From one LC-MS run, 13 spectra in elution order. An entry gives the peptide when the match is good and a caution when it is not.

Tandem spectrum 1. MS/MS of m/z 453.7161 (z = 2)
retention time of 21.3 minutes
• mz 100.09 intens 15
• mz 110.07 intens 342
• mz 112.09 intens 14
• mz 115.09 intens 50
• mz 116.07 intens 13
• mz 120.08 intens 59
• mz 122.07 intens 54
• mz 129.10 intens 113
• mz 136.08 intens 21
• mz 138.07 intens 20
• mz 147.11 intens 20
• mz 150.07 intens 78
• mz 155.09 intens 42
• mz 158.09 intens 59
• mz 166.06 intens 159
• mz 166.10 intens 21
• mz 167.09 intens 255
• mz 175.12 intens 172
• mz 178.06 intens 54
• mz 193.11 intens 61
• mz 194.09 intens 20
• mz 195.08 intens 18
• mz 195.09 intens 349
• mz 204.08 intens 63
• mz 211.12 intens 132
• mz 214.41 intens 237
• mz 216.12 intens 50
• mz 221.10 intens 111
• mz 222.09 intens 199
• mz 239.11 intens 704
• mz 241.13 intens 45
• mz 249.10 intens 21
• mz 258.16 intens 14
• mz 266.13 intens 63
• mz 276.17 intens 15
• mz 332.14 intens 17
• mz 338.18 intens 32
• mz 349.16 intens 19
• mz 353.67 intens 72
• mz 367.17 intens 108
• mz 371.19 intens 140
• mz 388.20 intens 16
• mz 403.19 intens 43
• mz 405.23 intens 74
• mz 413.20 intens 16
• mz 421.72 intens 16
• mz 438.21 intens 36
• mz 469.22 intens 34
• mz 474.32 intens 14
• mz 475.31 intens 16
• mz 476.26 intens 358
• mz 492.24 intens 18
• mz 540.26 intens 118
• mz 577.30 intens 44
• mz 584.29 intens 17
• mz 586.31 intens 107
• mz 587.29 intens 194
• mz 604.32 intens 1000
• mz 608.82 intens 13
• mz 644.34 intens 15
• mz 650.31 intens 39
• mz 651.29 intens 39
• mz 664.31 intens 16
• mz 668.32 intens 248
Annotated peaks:
y1 175.12
y3 469.22
y4 540.26
y5 668.32
y6++ 403.19
b2 239.11
b3 367.17
b4 438.21
y1-NH3 158.09
y2-CH4SO 258.16
y3-CH4SO 405.23
y4-CH4SO 476.26
y5-CH4SO 604.32
y5-NH3 651.29
y6-CH4SO++ 371.19
b2-H2O 221.10
b3-H2O 349.16
a2 211.12
precursor-CH4SO++ 421.72
imm. H 110.07
imm. R-NH3 112.09
imm. F 120.08
Rank 1: THQAFM[Oxidation]R [high, 99%]

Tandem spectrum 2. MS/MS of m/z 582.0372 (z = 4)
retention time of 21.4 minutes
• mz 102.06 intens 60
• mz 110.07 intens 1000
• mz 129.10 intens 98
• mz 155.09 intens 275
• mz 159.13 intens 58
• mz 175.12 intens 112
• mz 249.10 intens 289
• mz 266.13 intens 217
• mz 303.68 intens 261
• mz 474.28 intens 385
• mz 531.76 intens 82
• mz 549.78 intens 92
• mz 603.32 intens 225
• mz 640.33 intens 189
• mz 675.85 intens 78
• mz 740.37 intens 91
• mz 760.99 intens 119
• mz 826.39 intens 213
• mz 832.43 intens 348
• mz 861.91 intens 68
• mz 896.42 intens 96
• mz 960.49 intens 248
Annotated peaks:
y1 175.12
y5 474.28
y6 603.32
b10++ 640.33
b11++ 675.85
b12++ 740.37
b14++ 826.39
b15++ 861.91
imm. E 102.06
Rank 1: RLQQQQRPEDAEDGAEGGGKR [fairly high, 90%]

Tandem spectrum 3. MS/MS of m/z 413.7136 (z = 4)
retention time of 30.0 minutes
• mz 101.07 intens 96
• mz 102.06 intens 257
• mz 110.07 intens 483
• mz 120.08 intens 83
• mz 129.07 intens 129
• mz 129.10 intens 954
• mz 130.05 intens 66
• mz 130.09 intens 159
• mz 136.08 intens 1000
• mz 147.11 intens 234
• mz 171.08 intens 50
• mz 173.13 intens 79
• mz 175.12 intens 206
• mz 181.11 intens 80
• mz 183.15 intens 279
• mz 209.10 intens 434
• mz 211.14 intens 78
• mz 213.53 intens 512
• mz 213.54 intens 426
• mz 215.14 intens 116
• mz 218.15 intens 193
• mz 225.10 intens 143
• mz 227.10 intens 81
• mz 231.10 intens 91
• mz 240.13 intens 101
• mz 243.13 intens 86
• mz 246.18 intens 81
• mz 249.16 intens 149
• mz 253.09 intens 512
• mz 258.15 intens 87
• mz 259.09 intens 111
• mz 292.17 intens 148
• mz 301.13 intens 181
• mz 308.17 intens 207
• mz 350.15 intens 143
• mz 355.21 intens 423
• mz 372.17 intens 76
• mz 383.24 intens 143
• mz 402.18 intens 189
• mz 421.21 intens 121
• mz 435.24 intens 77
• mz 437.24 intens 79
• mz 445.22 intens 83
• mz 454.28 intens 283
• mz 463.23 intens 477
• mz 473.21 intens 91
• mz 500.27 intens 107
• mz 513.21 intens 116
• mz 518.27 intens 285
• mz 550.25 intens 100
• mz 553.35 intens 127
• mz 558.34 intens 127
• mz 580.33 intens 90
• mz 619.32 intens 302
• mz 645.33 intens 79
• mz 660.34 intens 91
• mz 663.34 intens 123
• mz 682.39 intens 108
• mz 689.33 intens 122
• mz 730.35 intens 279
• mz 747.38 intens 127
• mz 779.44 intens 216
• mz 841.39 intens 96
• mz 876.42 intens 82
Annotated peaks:
y1 147.11
y2 218.15
y3 355.21
y4 518.27
y5 619.32
y6 747.38
y7 876.42
b5 663.34
y1-H2O 129.10
y1-NH3 130.09
y6-NH3 730.35
b5-H2O 645.33
a2 249.16
internal YHA 372.17
internal TYH 402.18
internal YKE 421.21
internal TYHA 473.21
internal KEEL 500.27
internal YKEE 550.25
imm. Q 101.07
imm. E 102.06
imm. H 110.07
imm. Y 136.08
Rank 1: LYKEELEQTYHAK [high, 99%]
Probably co-isolated: DHPLPEVAHVK, charge 3, m/z 414.56; its peaks: y2 246.18, b2 253.09, b3 350.15, y3 383.24, y4 454.28, b4 463.23, y5 553.35, y6 682.39, b6 689.33, y7 779.44

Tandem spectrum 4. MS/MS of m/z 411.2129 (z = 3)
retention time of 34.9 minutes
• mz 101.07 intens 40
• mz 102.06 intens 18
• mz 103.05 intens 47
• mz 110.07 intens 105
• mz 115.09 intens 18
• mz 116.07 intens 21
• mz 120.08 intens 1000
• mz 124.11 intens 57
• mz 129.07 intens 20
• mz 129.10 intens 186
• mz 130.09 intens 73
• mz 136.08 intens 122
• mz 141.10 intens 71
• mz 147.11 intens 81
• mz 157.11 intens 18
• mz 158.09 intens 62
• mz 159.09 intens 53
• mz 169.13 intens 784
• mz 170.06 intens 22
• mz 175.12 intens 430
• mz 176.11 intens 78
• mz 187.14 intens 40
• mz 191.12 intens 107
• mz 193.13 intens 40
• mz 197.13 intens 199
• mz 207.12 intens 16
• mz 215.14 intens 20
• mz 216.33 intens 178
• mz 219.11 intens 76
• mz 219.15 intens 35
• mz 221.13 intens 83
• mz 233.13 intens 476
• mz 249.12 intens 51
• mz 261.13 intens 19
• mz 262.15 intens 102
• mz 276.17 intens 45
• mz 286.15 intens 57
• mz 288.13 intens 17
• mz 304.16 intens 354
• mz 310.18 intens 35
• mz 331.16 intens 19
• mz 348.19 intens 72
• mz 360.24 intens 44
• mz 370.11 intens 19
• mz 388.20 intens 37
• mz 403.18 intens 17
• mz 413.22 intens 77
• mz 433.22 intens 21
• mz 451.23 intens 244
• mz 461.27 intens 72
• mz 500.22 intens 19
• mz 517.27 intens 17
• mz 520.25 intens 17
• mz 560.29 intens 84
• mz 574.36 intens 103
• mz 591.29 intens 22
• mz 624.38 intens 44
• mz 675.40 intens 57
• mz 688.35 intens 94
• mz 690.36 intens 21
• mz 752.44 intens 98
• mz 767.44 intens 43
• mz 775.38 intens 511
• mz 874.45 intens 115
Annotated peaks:
y1 175.12
y2 276.17
y3 413.22
y3++ 207.12
y4 560.29
y6 688.35
y7 775.38
y7++ 388.20
y8 874.45
b2 261.13
y1-H2O 157.11
y1-NH3 158.09
b2-CH4SO 197.13
b10-H2O++ 520.25
a2 233.13
internal GA-CO 101.07
internal GA 129.07
internal AF-CO 191.12
internal AF 219.11
imm. H 110.07
imm. F 120.08
Rank 1: M[Oxidation]LPVSGAFHTR [high, 99%]

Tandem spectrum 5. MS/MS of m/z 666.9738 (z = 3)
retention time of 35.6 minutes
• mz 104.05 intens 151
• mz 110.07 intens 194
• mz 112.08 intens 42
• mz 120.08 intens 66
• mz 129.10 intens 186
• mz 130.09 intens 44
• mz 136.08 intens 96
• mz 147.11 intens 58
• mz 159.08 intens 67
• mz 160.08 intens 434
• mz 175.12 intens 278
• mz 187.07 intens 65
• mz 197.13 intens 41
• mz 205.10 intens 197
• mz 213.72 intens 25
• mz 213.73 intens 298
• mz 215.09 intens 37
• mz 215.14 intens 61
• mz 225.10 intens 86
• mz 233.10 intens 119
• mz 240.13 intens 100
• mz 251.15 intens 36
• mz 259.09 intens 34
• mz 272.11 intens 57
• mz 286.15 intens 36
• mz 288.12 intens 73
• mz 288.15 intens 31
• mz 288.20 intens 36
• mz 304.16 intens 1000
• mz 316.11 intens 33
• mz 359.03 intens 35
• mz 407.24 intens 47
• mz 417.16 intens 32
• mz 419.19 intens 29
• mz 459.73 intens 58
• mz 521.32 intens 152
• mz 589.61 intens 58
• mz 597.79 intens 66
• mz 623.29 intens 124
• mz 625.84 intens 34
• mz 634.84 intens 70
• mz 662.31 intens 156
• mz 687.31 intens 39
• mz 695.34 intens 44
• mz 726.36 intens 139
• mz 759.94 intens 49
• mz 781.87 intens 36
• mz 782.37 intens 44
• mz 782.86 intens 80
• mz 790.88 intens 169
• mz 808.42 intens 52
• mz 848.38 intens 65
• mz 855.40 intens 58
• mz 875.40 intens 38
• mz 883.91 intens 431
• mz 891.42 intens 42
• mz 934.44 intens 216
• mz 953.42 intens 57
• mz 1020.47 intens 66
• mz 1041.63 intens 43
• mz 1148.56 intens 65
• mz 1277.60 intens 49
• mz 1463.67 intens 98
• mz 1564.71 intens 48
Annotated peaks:
y1 175.12
y2 304.16
y3 419.19
y4++ 288.15
y7++ 459.73
y9++ 597.79
y10++ 662.31
y11++ 726.36
y13++ 855.40
y14++ 883.91
y14+++ 589.61
y15++ 934.44
y15+++ 623.29
b2 233.10
b14++ 848.38
y2-H2O 286.15
y5-NH3 687.31
y12-NH3++ 782.37
y14-NH3++ 875.40
b2-H2O 215.09
b3-H2O 272.11
a2 205.10
internal TG 159.08
internal GE 187.07
internal TI-H2O 197.13
internal TI 215.14
internal EE 259.09
internal TGE 288.12
internal GEE 316.11
internal TGEE 417.16
imm. M 104.05
imm. F 120.08
Rank 1: MTGEEKEFETIERDER [high, 99%]

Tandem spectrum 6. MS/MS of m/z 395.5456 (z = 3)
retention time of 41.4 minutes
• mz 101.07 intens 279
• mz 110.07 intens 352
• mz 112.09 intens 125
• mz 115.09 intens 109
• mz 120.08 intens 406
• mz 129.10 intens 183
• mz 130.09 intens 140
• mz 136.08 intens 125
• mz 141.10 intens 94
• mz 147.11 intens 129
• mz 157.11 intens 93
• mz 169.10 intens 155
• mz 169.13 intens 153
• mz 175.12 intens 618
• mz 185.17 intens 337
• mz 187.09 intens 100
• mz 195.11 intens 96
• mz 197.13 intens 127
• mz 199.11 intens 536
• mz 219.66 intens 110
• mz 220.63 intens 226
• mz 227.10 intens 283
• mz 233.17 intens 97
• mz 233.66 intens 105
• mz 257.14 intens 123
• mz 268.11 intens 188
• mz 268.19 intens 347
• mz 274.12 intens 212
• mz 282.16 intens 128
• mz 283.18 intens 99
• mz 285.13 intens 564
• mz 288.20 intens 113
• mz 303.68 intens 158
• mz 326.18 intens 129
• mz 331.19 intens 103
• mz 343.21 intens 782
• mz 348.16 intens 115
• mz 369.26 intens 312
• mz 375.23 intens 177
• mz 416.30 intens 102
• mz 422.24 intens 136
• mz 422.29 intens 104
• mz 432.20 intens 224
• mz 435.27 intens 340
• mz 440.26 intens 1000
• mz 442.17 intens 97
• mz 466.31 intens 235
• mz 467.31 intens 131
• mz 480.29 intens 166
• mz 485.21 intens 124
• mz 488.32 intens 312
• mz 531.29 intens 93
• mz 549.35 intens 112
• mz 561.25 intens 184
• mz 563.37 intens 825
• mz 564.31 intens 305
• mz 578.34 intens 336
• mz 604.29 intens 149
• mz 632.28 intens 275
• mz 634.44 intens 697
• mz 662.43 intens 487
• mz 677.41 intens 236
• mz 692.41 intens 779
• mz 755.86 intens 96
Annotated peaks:
y1 175.12
y3 343.21
y4 440.26
y4++ 220.63
b2 285.13
b3 432.20
b4 561.25
b5 632.28
y1-H2O 157.11
y3-NH3 326.18
a2 257.14
a5 604.29
internal FEA 348.16
internal HFEA 485.21
imm. H 110.07
imm. R-NH3 112.09
imm. F 120.08
Rank 1: FHFEALPPAR [high, 99%]

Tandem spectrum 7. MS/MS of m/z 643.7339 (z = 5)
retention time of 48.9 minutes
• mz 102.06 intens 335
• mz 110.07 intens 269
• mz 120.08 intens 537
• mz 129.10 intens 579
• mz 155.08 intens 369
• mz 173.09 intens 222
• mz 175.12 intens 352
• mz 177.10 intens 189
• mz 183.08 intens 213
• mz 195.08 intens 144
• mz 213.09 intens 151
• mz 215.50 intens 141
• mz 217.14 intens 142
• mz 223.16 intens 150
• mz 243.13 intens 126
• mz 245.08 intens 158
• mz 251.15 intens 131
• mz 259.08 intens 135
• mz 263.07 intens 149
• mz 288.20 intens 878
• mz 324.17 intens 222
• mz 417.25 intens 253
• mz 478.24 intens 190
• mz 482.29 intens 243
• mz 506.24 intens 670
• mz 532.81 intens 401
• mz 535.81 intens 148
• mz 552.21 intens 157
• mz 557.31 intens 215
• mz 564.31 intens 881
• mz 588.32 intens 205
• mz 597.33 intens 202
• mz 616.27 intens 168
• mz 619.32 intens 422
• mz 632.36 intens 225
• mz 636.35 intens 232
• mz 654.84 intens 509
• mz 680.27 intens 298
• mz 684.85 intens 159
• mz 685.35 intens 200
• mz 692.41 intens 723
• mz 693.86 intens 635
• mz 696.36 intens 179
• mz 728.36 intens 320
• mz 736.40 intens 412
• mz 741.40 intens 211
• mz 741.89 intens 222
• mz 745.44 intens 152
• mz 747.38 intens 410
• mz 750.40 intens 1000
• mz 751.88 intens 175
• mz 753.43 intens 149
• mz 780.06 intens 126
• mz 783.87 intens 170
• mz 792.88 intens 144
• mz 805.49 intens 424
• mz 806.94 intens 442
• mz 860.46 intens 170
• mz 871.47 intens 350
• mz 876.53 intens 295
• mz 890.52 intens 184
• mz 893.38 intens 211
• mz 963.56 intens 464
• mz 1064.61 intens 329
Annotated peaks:
y1 175.12
y2 288.20
y3 417.25
y4 564.31
y5 692.41
y6 805.49
y7 876.53
y8 963.56
y8++ 482.29
y9 1064.61
y9++ 532.81
y10++ 597.33
y11++ 654.84
y12++ 728.36
y13++ 792.88
y10-H2O++ 588.32
y12-CH4SO++ 696.36
y13-H2O++ 783.87
b2-H2O 183.08
b5-H2O 506.24
b6-H2O 619.32
b7-H2O 747.38
b8-H2O 860.46
b13-H2O++ 693.86
b14-H2O++ 750.40
b15-H2O++ 806.94
b16-H2O++ 871.47
a1 102.06
a2 173.09
internal HI-CO 223.16
internal LE 243.13
internal DE 245.08
internal HI 251.15
internal M[Oxidation]D 263.07
internal SVH 324.17
imm. H 110.07
imm. F 120.08
Rank 1: EASVHIQLEGRPSILEM[Oxidation]DETSALKFEIR [fairly high, 90%]
Probably co-isolated: GFFIKPTVFGGVQDDM[Oxidation]R, charge 3, m/z 643.99; its peaks: y4 552.21, y5 680.27, b8 890.52, y8 893.38

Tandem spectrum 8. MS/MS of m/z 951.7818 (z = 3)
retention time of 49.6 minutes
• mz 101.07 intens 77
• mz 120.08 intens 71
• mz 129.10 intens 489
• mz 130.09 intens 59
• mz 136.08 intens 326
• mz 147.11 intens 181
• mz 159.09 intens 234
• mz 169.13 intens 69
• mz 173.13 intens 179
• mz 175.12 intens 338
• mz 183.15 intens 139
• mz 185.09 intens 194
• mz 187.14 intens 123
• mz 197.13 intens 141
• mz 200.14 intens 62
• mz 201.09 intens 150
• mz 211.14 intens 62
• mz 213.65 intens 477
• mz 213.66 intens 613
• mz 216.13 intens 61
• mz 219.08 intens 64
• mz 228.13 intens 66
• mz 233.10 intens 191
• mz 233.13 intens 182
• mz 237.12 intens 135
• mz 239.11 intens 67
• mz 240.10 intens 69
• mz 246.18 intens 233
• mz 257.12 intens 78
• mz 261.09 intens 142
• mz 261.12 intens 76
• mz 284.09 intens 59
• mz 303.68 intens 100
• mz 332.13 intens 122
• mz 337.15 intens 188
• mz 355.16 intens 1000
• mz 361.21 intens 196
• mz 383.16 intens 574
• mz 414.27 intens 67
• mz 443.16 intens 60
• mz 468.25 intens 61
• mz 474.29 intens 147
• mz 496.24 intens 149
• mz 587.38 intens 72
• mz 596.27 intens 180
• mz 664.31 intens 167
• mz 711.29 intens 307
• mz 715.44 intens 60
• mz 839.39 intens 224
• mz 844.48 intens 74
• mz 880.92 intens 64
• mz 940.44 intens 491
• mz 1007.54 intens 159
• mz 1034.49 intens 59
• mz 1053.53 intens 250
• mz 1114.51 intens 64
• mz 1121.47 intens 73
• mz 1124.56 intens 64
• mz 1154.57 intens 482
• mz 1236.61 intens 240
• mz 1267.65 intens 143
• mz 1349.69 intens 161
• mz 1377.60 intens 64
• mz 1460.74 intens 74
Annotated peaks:
y1 147.11
y2 246.18
y3 361.21
y4 474.29
y5 587.38
y6 715.44
y7 844.48
y8 1007.54
y10 1236.61
y11 1349.69
b2 261.09
b3 332.13
y1-H2O 129.10
y1-NH3 130.09
y12-NH3 1460.74
b4-H2O 443.16
a2 233.10
imm. Q 101.07
imm. Y 136.08
Rank 1: EMAEIRDQM[Oxidation]QQQLNDYEQLLDVK [high, 99%]

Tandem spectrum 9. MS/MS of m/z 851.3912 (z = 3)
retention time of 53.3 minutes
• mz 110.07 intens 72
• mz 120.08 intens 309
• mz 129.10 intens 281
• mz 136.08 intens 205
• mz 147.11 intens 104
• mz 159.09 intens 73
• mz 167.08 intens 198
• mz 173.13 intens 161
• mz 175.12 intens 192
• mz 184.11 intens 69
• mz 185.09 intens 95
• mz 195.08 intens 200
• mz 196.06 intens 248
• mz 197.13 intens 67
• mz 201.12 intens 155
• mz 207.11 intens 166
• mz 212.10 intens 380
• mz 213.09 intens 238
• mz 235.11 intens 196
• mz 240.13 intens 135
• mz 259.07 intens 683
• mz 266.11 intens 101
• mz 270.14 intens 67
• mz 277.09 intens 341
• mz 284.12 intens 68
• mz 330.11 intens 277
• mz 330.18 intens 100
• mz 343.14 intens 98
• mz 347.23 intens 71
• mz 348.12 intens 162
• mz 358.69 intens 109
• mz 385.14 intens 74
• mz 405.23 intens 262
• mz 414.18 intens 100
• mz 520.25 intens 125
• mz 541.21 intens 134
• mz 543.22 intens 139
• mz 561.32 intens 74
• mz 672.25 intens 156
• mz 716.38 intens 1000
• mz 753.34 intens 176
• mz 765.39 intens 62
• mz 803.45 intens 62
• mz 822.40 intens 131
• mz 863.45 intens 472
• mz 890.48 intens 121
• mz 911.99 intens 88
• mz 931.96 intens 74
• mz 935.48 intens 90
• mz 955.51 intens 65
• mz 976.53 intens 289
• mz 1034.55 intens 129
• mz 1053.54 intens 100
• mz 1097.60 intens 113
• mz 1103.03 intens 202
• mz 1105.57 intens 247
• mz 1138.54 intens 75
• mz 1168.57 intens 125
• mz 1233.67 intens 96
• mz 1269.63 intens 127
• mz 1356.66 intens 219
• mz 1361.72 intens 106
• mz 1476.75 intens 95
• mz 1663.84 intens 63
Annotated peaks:
y1 175.12
y3 405.23
y4 520.25
y6 716.38
y6++ 358.69
y7 863.45
y8 976.53
y9 1105.57
y10 1233.67
y11 1361.72
y12 1476.75
y15++ 931.96
y18++ 1103.03
y19++ 1138.54
b2 277.09
b3 348.12
b2-CH4SO 213.09
b2-H2O 259.07
b3-CH4SO 284.12
b3-H2O 330.11
b5-H2O 541.21
b6-H2O 672.25
internal PN-CO 184.11
internal PV 197.13
internal PN 212.10
internal PNM 343.14
internal APNM 414.18
internal PNMAE 543.22
imm. F 120.08
imm. W 159.09
Rank 1: EM[Oxidation]APNMAEWDQKELFPVDVMR [high, 99%]

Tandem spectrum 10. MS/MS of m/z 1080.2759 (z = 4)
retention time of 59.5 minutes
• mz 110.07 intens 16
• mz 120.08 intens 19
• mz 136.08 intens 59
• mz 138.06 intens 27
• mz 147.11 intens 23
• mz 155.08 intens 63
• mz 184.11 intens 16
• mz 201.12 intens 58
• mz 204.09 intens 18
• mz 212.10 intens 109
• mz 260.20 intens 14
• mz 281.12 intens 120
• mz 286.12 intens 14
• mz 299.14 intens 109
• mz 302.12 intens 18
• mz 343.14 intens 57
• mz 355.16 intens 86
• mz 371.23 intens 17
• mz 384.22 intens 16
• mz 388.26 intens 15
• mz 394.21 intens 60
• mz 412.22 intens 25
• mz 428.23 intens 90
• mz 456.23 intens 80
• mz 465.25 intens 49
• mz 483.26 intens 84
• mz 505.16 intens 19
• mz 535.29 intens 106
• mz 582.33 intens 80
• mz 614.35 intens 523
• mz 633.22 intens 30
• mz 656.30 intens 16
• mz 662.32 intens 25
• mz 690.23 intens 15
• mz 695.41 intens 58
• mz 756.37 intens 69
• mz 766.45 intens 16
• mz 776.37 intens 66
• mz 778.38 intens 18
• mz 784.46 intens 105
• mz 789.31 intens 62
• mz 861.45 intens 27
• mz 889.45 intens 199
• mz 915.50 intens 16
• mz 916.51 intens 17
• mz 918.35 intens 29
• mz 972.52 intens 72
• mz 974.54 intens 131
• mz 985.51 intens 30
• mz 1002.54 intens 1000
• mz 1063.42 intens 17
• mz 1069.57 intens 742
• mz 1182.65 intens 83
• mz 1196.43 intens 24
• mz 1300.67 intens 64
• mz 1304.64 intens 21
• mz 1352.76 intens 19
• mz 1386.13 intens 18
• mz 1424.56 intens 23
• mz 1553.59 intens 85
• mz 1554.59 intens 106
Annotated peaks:
y1 147.11
y2 260.20
y3 388.26
y5 614.35
y7 784.46
y8 915.50
y9 972.52
y10 1069.57
y10++ 535.29
y11 1182.65
y13 1352.76
b5 662.32
b6 776.37
b7 889.45
b8 1002.54
y3-NH3 371.23
b8-NH3 985.51
a7 861.45
a8 974.54
internal PG 155.08
internal PN-CO 184.11
internal SL 201.12
internal PN 212.10
internal PNS-H2O 281.12
internal PGM 286.12
internal PNS 299.14
internal PGM[Oxidation] 302.12
internal PGMG 343.14
internal PEQ 355.16
internal PNSL 412.22
internal PGMGI 456.23
internal PNSLA 483.26
internal PNSLAV 582.33
internal PGM[Oxidation]SED 633.22
imm. Y 136.08
Rank 1: DRYNLNLLPGM[Oxidation]SEDGVEYDDLEPNSLAVIPGMGIPEQLK [fairly high, 90%]

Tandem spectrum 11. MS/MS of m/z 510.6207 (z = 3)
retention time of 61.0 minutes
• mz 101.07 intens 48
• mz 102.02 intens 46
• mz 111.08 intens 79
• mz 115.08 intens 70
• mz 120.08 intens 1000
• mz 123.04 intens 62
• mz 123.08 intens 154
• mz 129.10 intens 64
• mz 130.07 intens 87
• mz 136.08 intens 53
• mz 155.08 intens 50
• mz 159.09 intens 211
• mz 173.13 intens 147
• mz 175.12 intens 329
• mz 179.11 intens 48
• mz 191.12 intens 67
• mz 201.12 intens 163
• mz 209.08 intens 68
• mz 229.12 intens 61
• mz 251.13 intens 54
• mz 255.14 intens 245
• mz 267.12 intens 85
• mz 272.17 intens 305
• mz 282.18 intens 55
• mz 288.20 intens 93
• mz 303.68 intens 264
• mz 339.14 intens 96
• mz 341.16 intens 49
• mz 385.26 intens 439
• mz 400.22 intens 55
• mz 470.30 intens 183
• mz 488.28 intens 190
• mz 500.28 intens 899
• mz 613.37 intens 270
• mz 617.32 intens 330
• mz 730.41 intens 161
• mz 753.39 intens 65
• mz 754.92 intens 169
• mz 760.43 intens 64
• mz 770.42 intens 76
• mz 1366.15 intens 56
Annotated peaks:
y1 175.12
y2 272.17
y3 385.26
y4 500.28
y5 613.37
y6 760.43
b3++ 179.11
b4 470.30
b6 770.42
y2-NH3 255.14
b6-NH3 753.39
internal LD-CO 201.12
internal LD 229.12
imm. F 120.08
imm. W 159.09
Rank 1: KLDLWNFLDIPR [low, 50%] / KLDLWNFLDLPR [low, 50%]

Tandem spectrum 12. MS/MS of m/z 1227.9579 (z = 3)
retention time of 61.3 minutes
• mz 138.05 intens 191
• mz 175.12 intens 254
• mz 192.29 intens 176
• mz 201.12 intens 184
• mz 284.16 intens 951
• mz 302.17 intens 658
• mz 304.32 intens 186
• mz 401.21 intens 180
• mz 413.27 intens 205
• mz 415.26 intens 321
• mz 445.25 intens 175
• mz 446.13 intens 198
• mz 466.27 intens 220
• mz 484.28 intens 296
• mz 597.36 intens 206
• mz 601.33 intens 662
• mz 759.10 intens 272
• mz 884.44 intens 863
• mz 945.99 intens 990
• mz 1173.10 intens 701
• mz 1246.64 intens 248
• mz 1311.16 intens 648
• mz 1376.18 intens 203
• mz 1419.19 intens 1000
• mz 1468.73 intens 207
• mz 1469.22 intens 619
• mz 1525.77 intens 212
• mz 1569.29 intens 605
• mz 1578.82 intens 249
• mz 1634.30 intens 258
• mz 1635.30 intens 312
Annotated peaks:
y1 175.12
y3 401.21
y5 601.33
y8 884.44
y17++ 945.99
y21++ 1173.10
y22++ 1246.64
y23++ 1311.16
y25++ 1419.19
y26++ 1468.73
y29++ 1634.30
b3 302.17
b4 415.26
b3-H2O 284.16
internal SL 201.12
internal SLIM 445.25
y26++ iso1 1469.22
Rank 1: TSLIMSLVSEEFPEEVPPRAEEITIPADVTPER [fairly high, 90%]

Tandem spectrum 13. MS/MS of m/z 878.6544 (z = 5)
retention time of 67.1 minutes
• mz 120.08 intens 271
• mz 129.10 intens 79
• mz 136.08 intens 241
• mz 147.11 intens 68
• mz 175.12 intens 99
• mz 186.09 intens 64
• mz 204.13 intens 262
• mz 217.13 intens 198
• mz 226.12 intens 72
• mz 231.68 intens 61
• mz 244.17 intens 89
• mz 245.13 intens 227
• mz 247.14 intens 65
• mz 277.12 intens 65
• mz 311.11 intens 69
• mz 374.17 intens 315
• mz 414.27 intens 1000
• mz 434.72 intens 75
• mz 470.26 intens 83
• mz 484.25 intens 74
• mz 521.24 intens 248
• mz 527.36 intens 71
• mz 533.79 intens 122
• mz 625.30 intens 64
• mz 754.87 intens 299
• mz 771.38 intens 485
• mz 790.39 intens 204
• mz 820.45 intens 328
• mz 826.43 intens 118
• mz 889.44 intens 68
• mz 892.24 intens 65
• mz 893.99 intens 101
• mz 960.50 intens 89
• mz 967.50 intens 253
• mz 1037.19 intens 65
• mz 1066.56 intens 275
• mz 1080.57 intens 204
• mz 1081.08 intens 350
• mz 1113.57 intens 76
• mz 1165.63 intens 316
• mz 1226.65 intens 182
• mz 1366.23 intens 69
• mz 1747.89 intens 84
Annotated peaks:
y1 147.11
y2 204.13
y4 414.27
y5 527.36
y15++ 820.45
y16++ 893.99
y19++ 1080.57
b7 771.38
b8++ 434.72
b9 967.50
b9++ 484.25
b10 1066.56
b10++ 533.79
b11 1165.63
y1-H2O 129.10
a3 244.17
internal PF-CO 217.13
internal PF 245.13
internal FE 277.12
internal M[Oxidation]Y 311.11
internal PFE 374.17
internal PFEF 521.24
imm. F 120.08
imm. Y 136.08
y19++ iso1 1081.08
Rank 1: SAIRDNNPVVVLENELM[Oxidation]YGVPFEFPPEAQSKDFLIPIGK [fairly high, 90%]

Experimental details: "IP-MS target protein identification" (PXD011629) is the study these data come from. Antibody cross-linked to CNBr-activated Sepharose 4B, pull-down from membrane or nuclear extracts; target band excised from Coomassie-stained SDS-PAGE, in-gel digested; LC-MS/MS on Q Exactive or LTQ Orbitrap Velos. Recorded for this sample: material: SDS-PAGE gel band of immunoprecipitate; treatment: immunoprecipitation with monoclonal antibody; extract: antibody pull-down, in-gel digest. Digested with trypsin. The data were collected using HCD fragmentation.